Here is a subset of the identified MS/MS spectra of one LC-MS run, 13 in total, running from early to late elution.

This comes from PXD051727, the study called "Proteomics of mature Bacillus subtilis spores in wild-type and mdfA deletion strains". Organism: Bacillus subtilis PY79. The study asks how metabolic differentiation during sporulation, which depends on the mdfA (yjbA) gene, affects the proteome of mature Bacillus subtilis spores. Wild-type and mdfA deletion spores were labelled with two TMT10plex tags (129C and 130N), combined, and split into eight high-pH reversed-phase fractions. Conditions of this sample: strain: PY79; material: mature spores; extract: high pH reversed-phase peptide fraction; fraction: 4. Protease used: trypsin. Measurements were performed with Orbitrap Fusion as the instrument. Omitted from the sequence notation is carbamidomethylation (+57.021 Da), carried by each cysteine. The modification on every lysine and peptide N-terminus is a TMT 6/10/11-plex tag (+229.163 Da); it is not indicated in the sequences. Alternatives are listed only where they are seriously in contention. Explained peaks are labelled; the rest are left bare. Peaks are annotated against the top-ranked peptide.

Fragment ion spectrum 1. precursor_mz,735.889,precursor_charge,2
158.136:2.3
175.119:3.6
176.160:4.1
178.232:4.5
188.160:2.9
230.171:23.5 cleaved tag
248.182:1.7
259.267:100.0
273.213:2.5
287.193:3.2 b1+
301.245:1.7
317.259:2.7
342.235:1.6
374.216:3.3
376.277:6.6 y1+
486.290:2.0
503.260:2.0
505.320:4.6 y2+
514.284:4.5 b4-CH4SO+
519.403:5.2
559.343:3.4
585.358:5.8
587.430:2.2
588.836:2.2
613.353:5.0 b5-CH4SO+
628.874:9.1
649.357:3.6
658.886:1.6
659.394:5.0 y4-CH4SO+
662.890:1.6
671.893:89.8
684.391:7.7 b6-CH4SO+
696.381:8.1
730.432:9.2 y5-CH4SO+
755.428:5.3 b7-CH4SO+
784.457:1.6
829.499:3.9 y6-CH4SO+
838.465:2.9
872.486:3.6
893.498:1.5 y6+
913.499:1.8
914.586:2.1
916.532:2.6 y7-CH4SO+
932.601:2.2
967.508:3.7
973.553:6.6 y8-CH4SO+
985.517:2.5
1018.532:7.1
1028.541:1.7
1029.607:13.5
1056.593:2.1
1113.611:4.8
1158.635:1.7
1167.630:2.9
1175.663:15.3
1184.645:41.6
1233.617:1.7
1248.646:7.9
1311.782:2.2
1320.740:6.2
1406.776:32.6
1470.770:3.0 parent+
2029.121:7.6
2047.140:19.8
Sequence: GM[+15.9949]GSVAAM[+15.9949]EK [good]
Chemical formula: C55[13C]8H109N13[15N]2O20S2 | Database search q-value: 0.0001 | Source protein: Inosine-5'-monophosphate dehydrogenase (guaB, P21879) | Residues whose order the peaks leave open: M2-S4, V5-M8

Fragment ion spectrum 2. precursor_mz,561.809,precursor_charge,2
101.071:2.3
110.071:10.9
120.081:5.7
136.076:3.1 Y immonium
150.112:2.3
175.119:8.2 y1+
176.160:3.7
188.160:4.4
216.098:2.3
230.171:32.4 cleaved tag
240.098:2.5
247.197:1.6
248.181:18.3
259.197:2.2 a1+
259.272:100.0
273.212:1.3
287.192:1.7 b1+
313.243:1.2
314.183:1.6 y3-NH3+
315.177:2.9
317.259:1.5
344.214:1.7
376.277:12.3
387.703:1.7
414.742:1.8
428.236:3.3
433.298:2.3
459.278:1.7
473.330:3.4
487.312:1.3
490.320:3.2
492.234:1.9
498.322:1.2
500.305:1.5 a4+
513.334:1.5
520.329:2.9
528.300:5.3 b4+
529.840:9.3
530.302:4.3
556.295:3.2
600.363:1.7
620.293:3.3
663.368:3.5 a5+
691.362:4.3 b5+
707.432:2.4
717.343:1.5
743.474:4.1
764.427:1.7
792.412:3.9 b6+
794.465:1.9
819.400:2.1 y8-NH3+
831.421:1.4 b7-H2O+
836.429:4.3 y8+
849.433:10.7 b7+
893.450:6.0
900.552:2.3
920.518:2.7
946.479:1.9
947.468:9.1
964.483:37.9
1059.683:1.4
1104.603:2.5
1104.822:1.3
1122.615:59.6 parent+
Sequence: GPGSYTGVR [good]
Chemical formula: C46[13C]4H80N13[15N]O15 | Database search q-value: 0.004 | Source protein: tRNA threonylcarbamoyladenosine biosynthesis protein TsaB (tsaB, O05516) | Residues whose order the peaks leave open: P2-S4

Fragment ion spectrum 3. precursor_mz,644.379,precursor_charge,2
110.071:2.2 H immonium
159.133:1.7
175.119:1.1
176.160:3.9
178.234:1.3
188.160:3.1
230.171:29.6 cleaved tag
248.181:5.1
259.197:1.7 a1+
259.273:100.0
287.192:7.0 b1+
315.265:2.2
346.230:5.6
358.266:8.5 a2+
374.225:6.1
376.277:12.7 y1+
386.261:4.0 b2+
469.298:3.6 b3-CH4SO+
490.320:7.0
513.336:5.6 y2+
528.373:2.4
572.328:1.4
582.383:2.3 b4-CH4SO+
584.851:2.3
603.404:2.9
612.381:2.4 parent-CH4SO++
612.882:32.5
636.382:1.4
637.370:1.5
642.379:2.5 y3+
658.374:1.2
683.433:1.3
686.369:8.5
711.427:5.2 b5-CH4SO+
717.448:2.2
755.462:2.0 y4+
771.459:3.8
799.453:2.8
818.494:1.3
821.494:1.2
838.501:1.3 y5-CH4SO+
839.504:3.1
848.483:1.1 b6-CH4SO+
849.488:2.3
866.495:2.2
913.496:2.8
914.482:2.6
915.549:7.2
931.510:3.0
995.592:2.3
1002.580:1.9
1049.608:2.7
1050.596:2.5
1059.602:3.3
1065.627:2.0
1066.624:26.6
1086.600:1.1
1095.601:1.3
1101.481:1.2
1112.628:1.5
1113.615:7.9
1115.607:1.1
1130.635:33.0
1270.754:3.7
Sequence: GVM[+15.9949]IEHK [good]
Chemical formula: C51[13C]8H100N12[15N]2O15S | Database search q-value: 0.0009 | Source protein: Surfactin synthase subunit 2 (srfAB, Q04747) | Residues whose order the peaks leave open: none

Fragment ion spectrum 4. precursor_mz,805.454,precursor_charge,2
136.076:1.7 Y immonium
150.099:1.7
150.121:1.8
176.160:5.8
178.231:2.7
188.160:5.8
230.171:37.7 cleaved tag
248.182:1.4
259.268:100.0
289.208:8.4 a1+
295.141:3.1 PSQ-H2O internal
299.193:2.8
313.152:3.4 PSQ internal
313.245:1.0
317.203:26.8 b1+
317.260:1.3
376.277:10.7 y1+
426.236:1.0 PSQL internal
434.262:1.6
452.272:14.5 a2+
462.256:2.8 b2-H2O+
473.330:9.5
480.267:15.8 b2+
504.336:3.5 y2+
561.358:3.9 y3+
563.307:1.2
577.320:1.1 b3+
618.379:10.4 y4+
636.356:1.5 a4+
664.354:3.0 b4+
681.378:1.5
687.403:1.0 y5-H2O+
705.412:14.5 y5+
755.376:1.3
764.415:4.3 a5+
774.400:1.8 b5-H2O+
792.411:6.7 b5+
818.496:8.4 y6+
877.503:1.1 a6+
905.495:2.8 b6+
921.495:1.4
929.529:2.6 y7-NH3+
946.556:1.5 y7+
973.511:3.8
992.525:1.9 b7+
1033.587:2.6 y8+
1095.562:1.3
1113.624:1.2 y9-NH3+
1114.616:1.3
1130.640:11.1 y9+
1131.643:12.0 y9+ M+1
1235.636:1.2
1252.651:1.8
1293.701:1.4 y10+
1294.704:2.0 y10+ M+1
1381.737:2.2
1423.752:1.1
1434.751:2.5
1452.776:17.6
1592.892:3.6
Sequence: SYPSQLSGGQK [firm]
Chemical formula: C65[13C]8H118N16[15N]2O22 | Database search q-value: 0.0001 | Source protein: Methionine import ATP-binding protein MetN (metN, O32169) | Residues whose order the peaks leave open: none

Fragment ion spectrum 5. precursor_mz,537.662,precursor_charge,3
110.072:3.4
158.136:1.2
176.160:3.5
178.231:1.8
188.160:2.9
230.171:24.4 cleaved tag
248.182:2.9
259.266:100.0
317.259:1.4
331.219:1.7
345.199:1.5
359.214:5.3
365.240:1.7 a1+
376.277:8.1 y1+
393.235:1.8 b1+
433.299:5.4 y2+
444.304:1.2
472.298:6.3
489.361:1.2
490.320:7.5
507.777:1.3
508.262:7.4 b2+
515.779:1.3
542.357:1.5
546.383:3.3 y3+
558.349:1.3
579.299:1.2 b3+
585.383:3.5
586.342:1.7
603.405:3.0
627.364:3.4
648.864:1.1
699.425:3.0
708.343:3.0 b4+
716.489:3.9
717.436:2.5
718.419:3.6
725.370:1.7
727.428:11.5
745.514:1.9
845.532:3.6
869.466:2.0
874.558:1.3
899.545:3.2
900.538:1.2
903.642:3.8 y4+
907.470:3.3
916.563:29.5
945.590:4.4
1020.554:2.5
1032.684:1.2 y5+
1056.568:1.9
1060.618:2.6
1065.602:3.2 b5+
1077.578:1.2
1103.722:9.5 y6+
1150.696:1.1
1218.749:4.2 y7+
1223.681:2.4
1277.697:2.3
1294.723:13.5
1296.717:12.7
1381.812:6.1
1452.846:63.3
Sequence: YDAEKIGK [good]
Chemical formula: C65[13C]12H126N13[15N]3O20 | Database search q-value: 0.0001 | Source protein: Spore coat protein E (cotE, P14016) | Residues whose order the peaks leave open: none

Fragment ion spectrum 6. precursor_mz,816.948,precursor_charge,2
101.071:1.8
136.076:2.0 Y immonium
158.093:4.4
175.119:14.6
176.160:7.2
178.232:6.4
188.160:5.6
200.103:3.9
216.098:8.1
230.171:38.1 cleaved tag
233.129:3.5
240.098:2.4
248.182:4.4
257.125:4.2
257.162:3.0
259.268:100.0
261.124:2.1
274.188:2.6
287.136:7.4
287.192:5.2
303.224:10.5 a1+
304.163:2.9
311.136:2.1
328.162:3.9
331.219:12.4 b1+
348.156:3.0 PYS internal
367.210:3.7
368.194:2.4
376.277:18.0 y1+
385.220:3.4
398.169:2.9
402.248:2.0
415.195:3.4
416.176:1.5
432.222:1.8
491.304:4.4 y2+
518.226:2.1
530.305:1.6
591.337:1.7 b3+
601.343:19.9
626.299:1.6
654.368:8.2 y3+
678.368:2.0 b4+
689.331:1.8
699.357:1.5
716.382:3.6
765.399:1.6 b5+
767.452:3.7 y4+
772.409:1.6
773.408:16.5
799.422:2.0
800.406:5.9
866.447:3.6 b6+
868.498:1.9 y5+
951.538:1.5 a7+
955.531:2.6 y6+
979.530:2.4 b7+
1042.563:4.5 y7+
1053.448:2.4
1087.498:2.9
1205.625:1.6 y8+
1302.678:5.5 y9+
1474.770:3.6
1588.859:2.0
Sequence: TPYSSTIYDK [firm]
Chemical formula: C69[13C]8H119N13[15N]2O23 | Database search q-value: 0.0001 | Source protein: Penicillin-binding protein 1A/1B (ponA, P39793) | Residues whose order the peaks leave open: none

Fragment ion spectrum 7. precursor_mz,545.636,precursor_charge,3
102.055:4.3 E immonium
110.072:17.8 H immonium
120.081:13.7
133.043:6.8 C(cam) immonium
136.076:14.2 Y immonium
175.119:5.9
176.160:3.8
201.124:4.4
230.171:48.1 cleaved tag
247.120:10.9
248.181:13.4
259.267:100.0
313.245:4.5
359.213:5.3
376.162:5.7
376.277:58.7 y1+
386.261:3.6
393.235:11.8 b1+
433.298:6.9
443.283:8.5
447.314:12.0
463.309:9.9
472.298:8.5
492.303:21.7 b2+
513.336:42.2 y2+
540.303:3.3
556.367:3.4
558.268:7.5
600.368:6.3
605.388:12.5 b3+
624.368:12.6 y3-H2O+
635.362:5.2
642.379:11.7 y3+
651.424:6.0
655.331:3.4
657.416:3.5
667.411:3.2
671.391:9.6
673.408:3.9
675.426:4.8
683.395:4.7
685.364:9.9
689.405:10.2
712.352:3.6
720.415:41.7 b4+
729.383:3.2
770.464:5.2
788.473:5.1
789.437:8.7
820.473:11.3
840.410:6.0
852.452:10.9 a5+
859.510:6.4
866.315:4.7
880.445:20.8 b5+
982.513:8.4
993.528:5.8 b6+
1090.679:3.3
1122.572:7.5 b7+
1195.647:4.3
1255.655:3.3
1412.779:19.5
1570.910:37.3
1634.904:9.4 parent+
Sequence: YVIDCLEHK [firm]
Chemical formula: C68[13C]8H121N15[15N]2O20S | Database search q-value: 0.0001 | Source protein: Arabinose metabolism transcriptional repressor (araR, P96711) | Residues whose order the peaks leave open: none
Likely also present: YFDGQIGSYK [z=3] - b2+ 540.30, b3+ 655.33, y4+ 683.40, b4+ 712.35, b5+ 840.41

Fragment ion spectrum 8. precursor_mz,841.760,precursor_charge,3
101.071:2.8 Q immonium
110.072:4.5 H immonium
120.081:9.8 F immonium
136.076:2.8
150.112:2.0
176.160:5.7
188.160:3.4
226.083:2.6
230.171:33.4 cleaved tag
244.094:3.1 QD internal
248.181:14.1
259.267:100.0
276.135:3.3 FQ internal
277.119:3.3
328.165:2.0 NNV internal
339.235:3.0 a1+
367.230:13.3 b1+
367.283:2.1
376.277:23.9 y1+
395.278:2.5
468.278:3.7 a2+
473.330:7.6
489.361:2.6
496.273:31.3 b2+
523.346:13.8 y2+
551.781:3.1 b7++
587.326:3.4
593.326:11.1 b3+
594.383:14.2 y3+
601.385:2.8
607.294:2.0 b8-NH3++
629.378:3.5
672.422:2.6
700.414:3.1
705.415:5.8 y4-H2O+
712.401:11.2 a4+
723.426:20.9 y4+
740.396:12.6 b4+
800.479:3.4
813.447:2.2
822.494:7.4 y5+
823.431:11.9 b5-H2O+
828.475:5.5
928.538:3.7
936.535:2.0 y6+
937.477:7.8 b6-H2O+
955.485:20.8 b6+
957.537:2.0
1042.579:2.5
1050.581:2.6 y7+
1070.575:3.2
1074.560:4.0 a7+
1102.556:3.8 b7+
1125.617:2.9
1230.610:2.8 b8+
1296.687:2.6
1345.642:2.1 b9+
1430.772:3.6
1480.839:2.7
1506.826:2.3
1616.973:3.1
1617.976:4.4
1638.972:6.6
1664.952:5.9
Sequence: HEPFTNFQDQNNVEAFK [firm]
Chemical formula: C108[13C]8H169N27[15N]2O34 | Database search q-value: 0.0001 | Source protein: 1-pyrroline-5-carboxylate dehydrogenase 2 (putC, P94391) | Residues whose order the peaks leave open: T5-N6

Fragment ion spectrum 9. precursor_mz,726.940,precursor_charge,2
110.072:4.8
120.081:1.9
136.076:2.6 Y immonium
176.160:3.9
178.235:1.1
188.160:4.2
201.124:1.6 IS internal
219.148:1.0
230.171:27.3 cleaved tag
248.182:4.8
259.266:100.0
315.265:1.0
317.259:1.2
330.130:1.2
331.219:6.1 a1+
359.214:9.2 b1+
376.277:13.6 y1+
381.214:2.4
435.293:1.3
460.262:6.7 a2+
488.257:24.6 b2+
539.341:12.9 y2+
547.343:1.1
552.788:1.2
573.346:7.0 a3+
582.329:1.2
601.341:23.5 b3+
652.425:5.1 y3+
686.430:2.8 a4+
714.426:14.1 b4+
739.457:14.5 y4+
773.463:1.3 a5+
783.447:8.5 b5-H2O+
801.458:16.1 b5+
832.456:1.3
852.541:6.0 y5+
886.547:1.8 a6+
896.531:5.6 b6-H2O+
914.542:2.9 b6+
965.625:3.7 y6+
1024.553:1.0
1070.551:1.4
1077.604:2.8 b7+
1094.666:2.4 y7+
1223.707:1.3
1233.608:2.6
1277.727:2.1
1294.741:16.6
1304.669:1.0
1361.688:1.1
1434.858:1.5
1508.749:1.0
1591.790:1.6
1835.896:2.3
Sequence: EELISIYK [firm]
Chemical formula: C62[13C]8H115N11[15N]2O19 | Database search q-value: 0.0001 | Source protein: Phenylalanine--tRNA ligase beta subunit (pheT, P17922) | Residues whose order the peaks leave open: none

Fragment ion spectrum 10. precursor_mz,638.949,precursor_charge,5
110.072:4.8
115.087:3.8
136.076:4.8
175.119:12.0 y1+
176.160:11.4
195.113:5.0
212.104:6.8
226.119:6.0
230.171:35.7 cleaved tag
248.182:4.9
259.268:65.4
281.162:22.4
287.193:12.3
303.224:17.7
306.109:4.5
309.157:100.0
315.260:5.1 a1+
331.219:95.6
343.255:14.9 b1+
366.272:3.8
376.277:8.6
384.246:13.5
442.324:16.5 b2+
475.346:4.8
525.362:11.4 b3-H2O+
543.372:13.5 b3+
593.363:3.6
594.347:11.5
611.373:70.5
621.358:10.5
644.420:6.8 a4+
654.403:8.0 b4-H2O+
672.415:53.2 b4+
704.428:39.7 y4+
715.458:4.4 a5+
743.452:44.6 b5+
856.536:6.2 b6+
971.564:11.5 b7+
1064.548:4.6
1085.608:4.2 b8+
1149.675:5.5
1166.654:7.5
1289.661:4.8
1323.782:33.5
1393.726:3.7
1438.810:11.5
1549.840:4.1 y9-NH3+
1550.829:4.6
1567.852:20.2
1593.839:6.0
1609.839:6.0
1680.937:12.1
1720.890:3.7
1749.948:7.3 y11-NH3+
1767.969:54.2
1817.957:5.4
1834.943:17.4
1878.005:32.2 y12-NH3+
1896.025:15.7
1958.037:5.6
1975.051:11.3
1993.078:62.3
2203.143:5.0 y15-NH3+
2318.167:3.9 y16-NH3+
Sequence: LVTEALDNNPQSIEDFKNGKDR [good]
Chemical formula: C130[13C]12H231N34[15N]3O45 | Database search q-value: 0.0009 | Source protein: Aspartyl/glutamyl-tRNA(Asn/Gln) amidotransferase subunit B (gatB, O30509) | Residues whose order the peaks leave open: N9-N18, G19-D21

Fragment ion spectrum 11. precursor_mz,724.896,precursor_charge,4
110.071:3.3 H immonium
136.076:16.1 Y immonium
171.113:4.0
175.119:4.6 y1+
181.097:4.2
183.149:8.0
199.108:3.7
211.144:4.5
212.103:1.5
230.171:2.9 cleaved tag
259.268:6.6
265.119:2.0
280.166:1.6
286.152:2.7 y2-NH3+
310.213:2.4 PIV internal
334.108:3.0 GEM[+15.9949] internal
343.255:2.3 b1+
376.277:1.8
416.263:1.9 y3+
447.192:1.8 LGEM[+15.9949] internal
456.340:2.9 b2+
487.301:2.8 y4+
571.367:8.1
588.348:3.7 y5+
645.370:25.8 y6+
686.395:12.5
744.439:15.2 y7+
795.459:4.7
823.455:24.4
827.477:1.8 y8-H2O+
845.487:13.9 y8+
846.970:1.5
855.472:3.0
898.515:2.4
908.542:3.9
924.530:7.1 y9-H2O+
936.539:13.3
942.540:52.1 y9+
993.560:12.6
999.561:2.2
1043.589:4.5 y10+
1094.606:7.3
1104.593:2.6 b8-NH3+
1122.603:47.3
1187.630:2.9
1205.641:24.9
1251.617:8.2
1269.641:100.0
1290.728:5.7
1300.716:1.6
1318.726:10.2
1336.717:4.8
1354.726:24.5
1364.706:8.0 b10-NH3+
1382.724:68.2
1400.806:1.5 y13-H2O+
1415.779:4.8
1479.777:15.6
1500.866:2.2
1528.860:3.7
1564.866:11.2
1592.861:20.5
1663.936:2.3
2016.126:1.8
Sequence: LLNDHLGEM[+15.9949]LPIVYTPTVGTAIQR [good]
Chemical formula: C127[13C]4H215N32[15N]O38S | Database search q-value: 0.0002 | Source protein: NAD-dependent malic enzyme 3 (malS, O34389) | Residues whose order the peaks leave open: N3-Y14, I22-Q23

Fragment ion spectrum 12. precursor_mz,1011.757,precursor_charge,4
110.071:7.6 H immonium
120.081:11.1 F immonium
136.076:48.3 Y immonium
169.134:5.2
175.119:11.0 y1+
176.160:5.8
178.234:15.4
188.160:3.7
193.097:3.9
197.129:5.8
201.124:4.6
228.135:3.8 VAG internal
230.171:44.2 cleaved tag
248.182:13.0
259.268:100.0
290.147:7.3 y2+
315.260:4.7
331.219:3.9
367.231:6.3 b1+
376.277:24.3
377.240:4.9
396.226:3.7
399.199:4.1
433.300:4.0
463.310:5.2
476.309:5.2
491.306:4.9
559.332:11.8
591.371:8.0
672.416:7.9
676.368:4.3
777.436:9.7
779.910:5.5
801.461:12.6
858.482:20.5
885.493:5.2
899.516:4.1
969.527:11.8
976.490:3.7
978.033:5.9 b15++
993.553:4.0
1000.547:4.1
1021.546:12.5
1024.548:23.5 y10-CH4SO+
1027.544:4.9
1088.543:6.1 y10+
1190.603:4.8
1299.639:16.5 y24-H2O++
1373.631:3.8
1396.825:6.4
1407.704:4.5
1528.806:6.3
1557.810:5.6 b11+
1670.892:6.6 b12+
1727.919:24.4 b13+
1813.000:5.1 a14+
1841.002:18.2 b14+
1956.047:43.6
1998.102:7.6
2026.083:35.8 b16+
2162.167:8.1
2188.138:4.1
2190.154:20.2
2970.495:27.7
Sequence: HFYINDRPVGELGLNAYVAGYYDVPVLM[+15.9949]VAGDDR [good]
Chemical formula: C181[13C]4H276N45[15N]O54S | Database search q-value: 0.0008 | Source protein: D-aminopeptidase (dppA, P26902) | Residues whose order the peaks leave open: F2-E11, Y17-V24, P25-D32

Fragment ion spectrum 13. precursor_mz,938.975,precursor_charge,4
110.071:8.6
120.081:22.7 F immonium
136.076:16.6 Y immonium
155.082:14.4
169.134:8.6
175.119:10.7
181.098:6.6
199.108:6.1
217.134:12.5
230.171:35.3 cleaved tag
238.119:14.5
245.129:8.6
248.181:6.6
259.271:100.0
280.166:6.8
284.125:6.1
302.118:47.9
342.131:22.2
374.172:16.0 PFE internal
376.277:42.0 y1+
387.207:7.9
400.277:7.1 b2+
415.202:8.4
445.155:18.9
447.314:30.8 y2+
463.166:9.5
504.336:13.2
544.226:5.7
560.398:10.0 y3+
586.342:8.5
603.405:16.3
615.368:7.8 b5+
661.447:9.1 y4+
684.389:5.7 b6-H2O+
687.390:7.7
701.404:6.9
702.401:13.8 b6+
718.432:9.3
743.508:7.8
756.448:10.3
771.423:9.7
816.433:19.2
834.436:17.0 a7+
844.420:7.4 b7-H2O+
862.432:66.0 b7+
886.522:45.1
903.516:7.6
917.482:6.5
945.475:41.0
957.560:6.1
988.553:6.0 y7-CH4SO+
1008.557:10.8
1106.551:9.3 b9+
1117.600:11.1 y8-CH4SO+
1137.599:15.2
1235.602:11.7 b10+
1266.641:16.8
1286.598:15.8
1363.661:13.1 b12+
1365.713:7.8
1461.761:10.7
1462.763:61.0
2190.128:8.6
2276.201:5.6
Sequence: AVTGGSCPFEAGYFVAPTVFANVEDEM[+15.9949]TIAK [good]
Chemical formula: C163[13C]8H260N36[15N]2O52S2 | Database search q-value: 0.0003 | Source protein: Putative aldehyde dehydrogenase DhaS (dhaS, O34660) | Residues whose order the peaks leave open: A1-V2, T3-G5, P8-F9, A11-G12, Y13-M27